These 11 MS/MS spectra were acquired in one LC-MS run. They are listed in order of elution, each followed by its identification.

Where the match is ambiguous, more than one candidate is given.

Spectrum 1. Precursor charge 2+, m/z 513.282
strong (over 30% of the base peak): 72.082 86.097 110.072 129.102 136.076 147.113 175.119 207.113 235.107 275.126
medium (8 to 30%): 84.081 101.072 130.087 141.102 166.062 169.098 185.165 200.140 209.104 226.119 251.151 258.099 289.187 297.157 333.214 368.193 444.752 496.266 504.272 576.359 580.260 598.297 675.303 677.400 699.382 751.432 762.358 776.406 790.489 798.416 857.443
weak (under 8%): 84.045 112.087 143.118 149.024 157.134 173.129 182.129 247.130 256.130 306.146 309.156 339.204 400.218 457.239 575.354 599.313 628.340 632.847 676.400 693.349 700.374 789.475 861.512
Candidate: HHAYAISVK
Probability correct: 99%
Other contenders: none in contention
Peaks accounted for: Imm-V 72.082, Imm-K-NH3 84.081, Imm-L/I 86.097, Imm-H 110.072, y(1)-H2O+ 129.102, y(1)-NH3+ 130.087, Imm-Y 136.076, y(1)+ 147.113, a(2)+ 247.130, b(2)+ 275.126, internal-AYA 306.146, y(3)+ 333.214, y(8)++ 444.752, precursor-H2O++ 504.272, b(5)+ 580.260, b(6)+ 693.349, y(7)+ 751.432

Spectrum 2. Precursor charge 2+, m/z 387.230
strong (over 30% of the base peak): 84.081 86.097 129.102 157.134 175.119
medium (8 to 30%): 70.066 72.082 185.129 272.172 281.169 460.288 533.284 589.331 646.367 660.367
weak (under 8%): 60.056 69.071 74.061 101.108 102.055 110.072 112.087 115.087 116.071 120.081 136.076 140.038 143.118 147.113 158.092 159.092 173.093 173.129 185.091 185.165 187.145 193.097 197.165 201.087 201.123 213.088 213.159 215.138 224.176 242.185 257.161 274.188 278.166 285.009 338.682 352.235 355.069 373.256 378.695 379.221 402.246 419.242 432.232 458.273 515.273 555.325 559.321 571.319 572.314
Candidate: IAESVVR
Probability correct: 99%
Other contenders: none in contention
Peaks accounted for: Imm-V 72.082, Imm-L/I 86.097, Imm-E 102.055, Imm-R-NH3 112.087, a(2)+ 157.134, y(1)-NH3+ 158.092, internal-AE-CO 173.093, y(1)+ 175.119, b(2)+ 185.129, internal-AE 201.087, y(2)-NH3+ 257.161, y(2)+ 274.188, y(3)+ 373.256, y(4)+ 460.288, y(5)-H2O+ 571.319, y(5)+ 589.331, y(6)+ 660.367

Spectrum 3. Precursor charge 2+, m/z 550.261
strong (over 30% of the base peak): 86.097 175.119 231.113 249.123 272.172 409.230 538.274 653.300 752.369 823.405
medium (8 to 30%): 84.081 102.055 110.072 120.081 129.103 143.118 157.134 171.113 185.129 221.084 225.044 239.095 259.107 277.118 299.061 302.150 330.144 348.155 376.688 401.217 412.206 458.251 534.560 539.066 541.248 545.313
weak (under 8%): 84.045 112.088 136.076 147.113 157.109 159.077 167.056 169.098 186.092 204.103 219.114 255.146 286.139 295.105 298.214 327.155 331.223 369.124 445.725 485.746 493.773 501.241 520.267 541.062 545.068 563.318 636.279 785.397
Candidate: EFAVDEHPR
Probability correct: 99%
Other contenders: none in contention
Peaks accounted for: Imm-E-H2O 84.045, a(1)+ 102.055, Imm-H 110.072, Imm-R-NH3 112.088, Imm-F 120.081, internal-AV-CO 143.118, y(1)-H2O+ 157.109, internal-AV 171.113, y(1)+ 175.119, internal-FA 219.114, a(2)+ 249.123, y(2)-NH3+ 255.146, b(2)-H2O+ 259.107, y(2)+ 272.172, b(2)+ 277.118, internal-AVD 286.139, y(5)++ 327.155, b(3)-H2O+ 330.144, b(3)+ 348.155, y(6)++ 376.688, y(3)+ 409.230, y(7)++ 412.206, y(8)++ 485.746, y(4)-H2O+ 520.267, y(4)+ 538.274, y(5)-NH3+ 636.279, y(5)+ 653.300, y(6)+ 752.369, y(7)+ 823.405

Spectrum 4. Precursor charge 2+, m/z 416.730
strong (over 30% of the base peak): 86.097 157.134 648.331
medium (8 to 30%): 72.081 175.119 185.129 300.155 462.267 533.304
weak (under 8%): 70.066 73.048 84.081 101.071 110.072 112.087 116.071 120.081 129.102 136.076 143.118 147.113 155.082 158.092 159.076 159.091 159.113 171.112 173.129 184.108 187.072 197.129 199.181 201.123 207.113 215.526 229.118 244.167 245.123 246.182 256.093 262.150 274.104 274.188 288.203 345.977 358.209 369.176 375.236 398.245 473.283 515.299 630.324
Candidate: ALDASLSR
Probability correct: 99%
Other contenders: none in contention
Peaks accounted for: Imm-L/I 86.097, Imm-R-NH3 112.087, a(2)+ 157.134, y(1)-NH3+ 158.092, internal-AS 159.076, internal-SL-CO 173.129, y(1)+ 175.119, b(2)+ 185.129, internal-DA 187.072, internal-SL 201.123, internal-LD 229.118, y(2)-NH3+ 245.123, internal-DAS-H2O 256.093, y(2)+ 262.150, internal-DAS 274.104, b(3)+ 300.155, y(3)-NH3+ 358.209, y(3)+ 375.236, y(4)+ 462.267, y(5)-H2O+ 515.299, y(5)+ 533.304, y(6)-H2O+ 630.324, y(6)+ 648.331

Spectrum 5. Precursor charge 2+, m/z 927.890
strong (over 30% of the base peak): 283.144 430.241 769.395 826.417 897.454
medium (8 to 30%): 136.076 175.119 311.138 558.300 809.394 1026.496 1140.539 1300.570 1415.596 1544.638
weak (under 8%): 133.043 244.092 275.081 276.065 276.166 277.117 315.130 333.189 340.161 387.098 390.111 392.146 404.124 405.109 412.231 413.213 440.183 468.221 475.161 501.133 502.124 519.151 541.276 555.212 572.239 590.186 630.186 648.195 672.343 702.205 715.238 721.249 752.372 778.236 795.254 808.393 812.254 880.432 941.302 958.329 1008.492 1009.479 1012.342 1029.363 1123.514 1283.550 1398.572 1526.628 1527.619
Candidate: YFEDC(cam)NEAGPNQPGTR
Probability correct: 99%
Other contenders: none in contention
Peaks accounted for: Imm-C(cam) 133.043, Imm-Y 136.076, y(1)+ 175.119, internal-NE 244.092, internal-C(cam)N 275.081, internal-DC(cam) 276.065, y(2)+ 276.166, internal-FE 277.117, a(2)+ 283.144, b(2)+ 311.138, internal-NEA 315.130, y(3)+ 333.189, internal-PNQ 340.161, internal-EDC(cam)-H2O 387.098, internal-FED 392.146, internal-C(cam)NE 404.124, internal-EDC(cam) 405.109, y(4)-H2O+ 412.231, y(4)-NH3+ 413.213, y(4)+ 430.241, b(3)+ 440.183, internal-C(cam)NEA 475.161, internal-EDC(cam)N 519.151, y(5)-NH3+ 541.276, b(4)+ 555.212, y(5)+ 558.300, y(6)+ 672.343, b(5)+ 715.238, y(7)-NH3+ 752.372, y(7)+ 769.395, y(8)-NH3+ 809.394, b(6)-NH3+ 812.254, y(8)+ 826.417, y(9)-NH3+ 880.432, y(9)+ 897.454, b(7)-NH3+ 941.302, b(7)+ 958.329, y(10)-H2O+ 1008.492, y(10)-NH3+ 1009.479, b(8)-NH3+ 1012.342, y(10)+ 1026.496, b(8)+ 1029.363, y(11)-NH3+ 1123.514, y(11)+ 1140.539, y(12)-NH3+ 1283.550, y(12)+ 1300.570, y(13)-NH3+ 1398.572, y(13)+ 1415.596, y(14)-H2O+ 1526.628, y(14)-NH3+ 1527.619, y(14)+ 1544.638

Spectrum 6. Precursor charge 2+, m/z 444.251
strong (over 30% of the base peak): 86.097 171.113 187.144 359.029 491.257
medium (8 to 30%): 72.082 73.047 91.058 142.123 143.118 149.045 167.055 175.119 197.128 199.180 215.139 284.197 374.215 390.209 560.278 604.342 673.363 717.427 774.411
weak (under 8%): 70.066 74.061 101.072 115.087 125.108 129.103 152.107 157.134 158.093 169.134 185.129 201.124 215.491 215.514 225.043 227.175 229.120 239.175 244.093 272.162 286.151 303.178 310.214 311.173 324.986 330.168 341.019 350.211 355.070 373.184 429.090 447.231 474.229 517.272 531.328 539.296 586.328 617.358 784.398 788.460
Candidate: LTLDAAGAR
Probability correct: 99%
Other contenders: none in contention
Peaks accounted for: Imm-T 74.061, Imm-L/I 86.097, y(1)-NH3+ 158.093, y(1)+ 175.119, a(2)+ 187.144, b(2)-H2O+ 197.128, b(2)+ 215.139, y(3)-NH3+ 286.151, y(3)+ 303.178, b(3)-H2O+ 310.214, internal-TLD 330.168, y(4)+ 374.215, y(6)+ 560.278, y(7)+ 673.363, y(8)+ 774.411
Probably mixed in: VALITGGTR, 2+, precursor 444.27. Ions: b(2)+ 171.113, b(3)+ 284.197, y(4)+ 390.209, y(5)+ 491.257, y(6)+ 604.342, y(7)+ 717.427, y(8)+ 788.460

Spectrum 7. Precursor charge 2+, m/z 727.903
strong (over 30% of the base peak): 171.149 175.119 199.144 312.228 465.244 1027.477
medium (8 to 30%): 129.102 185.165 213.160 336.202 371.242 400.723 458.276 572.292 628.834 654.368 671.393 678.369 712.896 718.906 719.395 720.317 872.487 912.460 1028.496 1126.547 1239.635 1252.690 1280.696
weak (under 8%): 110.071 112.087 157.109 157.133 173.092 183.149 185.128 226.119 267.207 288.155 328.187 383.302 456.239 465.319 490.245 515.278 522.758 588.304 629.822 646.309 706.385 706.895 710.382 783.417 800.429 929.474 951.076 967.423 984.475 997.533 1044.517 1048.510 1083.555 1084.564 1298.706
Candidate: VVLVDEEGRSPVR
Probability correct: 99%
Other contenders: none in contention
Peaks accounted for: Imm-R-NH3 112.087, y(1)-H2O+ 157.109, a(2)+ 171.149, y(1)+ 175.119, internal-VL-CO 185.165, b(2)+ 199.144, internal-VL 213.160, b(3)+ 312.228, internal-LVD 328.187, y(6)++ 336.202, y(3)+ 371.242, y(7)++ 400.723, y(8)-H2O++ 456.239, y(4)+ 458.276, y(8)++ 465.244, y(9)++ 522.758, y(10)++ 572.292, y(11)++ 628.834, y(6)-NH3+ 654.368, y(6)+ 671.393, y(12)++ 678.369, precursor-NH3++ 719.395, y(7)-NH3+ 783.417, y(8)-NH3+ 912.460, y(8)+ 929.474, b(9)+ 997.533, y(9)-NH3+ 1027.477, y(9)+ 1044.517, b(10)+ 1084.564, y(10)-NH3+ 1126.547, y(11)-NH3+ 1239.635, a(12)+ 1252.690, b(12)+ 1280.696

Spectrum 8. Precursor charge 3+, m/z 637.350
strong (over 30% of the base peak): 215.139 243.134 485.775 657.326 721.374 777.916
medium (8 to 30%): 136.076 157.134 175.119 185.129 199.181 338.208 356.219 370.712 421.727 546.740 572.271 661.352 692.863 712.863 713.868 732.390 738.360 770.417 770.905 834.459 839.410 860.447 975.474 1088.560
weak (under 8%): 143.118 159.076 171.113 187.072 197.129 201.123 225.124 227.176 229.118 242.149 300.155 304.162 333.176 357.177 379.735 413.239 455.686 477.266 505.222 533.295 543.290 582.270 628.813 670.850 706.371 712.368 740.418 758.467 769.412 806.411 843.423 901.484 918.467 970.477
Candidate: ELLIGIGEDPDREGLRK
Probability correct: 90%
Other contenders: none in contention
Peaks accounted for: internal-IG-CO 143.118, internal-GE-CO 159.076, internal-IG 171.113, internal-GE 187.072, internal-LL-CO 199.181, a(2)+ 215.139, b(2)-H2O+ 225.124, internal-LL 227.176, b(2)+ 243.134, internal-IGE 300.155, b(3)-H2O+ 338.208, b(3)+ 356.219, internal-GIGE 357.177, y(6)++ 379.735, y(8)-NH3++ 477.266, y(8)++ 485.775, y(9)++ 543.290, y(12)++ 692.863, y(13)-H2O++ 712.368, y(13)-NH3++ 712.863, y(13)++ 721.374, y(6)+ 758.467, y(14)++ 777.916, y(15)++ 834.459
Probably mixed in: ALLDQAGASLGEK, 2+, precursor 636.84. Ions: b(2)+ 185.129, y(3)+ 333.176, b(4)+ 413.239, y(5)+ 533.295, y(7)+ 661.352, y(8)+ 732.390, y(9)+ 860.447, y(10)+ 975.474, y(11)+ 1088.560

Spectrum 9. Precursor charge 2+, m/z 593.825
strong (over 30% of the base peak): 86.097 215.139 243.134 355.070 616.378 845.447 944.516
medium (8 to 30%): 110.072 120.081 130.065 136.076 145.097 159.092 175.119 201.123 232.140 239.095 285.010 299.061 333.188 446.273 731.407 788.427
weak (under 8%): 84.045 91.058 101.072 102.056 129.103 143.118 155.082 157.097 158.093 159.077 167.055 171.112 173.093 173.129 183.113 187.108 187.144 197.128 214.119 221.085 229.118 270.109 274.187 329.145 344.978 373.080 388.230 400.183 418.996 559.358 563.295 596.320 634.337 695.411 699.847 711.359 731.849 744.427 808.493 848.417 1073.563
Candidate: LEVGGDGLLTGR
Probability correct: 99%
Other contenders: none in contention
Peaks accounted for: Imm-E-H2O 84.045, Imm-L/I 86.097, Imm-E 102.056, internal-VG-CO 129.103, internal-GL-CO 143.118, internal-VG 157.097, y(1)-NH3+ 158.093, internal-TG 159.077, internal-GL 171.112, y(1)+ 175.119, internal-EV-CO 201.123, internal-VGG 214.119, a(2)+ 215.139, internal-EV 229.118, y(2)+ 232.140, b(2)+ 243.134, internal-VGGD 329.145, y(3)+ 333.188, y(4)+ 446.273, y(5)+ 559.358, y(6)+ 616.378, y(7)+ 731.407, y(8)+ 788.427, y(9)+ 845.447, y(10)+ 944.516, y(11)+ 1073.563

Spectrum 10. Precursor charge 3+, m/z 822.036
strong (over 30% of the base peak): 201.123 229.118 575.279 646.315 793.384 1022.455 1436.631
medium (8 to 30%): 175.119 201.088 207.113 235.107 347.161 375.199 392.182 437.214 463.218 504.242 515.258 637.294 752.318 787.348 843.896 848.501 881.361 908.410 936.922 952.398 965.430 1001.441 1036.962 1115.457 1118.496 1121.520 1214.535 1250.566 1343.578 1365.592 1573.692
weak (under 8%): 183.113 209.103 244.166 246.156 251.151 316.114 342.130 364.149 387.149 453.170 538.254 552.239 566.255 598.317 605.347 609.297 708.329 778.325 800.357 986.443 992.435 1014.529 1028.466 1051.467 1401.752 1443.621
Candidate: DLYAEADLHADEVGGDFAAEAER
Probability correct: 99%
Other contenders: none in contention
Peaks accounted for: y(1)+ 175.119, internal-AE 201.088, a(2)+ 201.123, internal-YA-CO 207.113, internal-HA 209.103, b(2)+ 229.118, internal-YA 235.107, internal-LH 251.151, internal-EAD 316.114, internal-YAE 364.149, y(3)+ 375.199, internal-AEAD 387.149, b(3)+ 392.182, internal-ADLH 437.214, internal-HADE 453.170, b(4)+ 463.218, y(4)+ 504.242, y(5)+ 575.279, y(6)+ 646.315, b(7)+ 778.325, y(15)++ 787.348, y(7)+ 793.384, y(16)++ 843.896, y(8)+ 908.410, y(18)++ 936.922, y(9)+ 965.430, y(19)-H2O++ 992.435, y(19)++ 1001.441, y(10)+ 1022.455, b(9)+ 1028.466, y(20)++ 1036.962, y(21)++ 1118.496, y(11)+ 1121.520, b(11)+ 1214.535, y(12)+ 1250.566, b(12)+ 1343.578, y(13)+ 1365.592, y(14)+ 1436.631, y(15)+ 1573.692

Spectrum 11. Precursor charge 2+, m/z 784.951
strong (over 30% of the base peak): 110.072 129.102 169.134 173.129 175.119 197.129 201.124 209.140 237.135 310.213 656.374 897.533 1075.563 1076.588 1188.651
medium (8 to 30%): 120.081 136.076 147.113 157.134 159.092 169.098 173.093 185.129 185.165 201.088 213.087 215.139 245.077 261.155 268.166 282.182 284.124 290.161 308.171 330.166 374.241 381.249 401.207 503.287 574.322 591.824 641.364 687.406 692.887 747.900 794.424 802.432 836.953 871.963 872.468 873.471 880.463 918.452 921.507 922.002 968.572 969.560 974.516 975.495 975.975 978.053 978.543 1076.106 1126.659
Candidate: LAPVLTTADLAELNK
Probability correct: 99%
Other contenders: none in contention
Peaks accounted for: y(1)-H2O+ 129.102, y(1)+ 147.113, a(2)+ 157.134, b(2)+ 185.129, y(2)+ 261.155, b(3)+ 282.182, y(3)+ 374.241, b(4)+ 381.249, y(4)+ 503.287, y(5)+ 574.322, y(6)+ 687.406, y(13)++ 692.887, y(7)+ 802.432, y(8)+ 873.471, y(9)+ 974.516, y(10)+ 1075.563, y(11)+ 1188.651

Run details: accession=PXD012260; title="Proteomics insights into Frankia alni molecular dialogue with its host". Sample species: Frankia alni ACN14a. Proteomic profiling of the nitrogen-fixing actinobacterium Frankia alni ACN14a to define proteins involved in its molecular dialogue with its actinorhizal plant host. Proteins briefly run into SDS-PAGE, excised as a single band, trypsin-digested; peptides analysed by nanoLC-MS/MS on a Q Exactive HF. Recorded for this sample: strain: ACN14a. Digest: trypsin.